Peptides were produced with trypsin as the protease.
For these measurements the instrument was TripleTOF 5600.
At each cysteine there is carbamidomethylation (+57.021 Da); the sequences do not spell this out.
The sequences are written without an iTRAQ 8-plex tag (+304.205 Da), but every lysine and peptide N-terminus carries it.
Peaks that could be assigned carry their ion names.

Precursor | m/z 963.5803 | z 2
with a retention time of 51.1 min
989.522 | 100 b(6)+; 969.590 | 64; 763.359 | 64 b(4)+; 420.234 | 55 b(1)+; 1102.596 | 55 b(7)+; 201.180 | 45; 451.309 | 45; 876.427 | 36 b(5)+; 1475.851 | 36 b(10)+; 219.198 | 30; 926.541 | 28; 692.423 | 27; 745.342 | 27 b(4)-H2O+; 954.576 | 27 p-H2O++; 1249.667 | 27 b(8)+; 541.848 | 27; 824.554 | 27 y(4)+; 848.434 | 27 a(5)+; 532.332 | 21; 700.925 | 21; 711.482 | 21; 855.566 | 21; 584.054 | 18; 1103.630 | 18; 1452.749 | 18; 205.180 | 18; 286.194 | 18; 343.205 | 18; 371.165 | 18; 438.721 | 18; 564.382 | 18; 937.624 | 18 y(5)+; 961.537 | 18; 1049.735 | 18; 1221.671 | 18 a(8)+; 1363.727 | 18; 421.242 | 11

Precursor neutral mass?
1925.146 Da, the result of (m/z minus 1.00728) times 2.

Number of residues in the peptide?
11 residues long.

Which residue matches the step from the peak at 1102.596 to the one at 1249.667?
A gap of 147.071 fits phenylalanine (F), residue mass 147.068.

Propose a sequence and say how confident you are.
DNNDLLLFILK - 99%

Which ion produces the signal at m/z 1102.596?
m/z 1102.596 corresponds to b(7)+, i.e. the first 7 residues (DNNDLLL), charge 1+.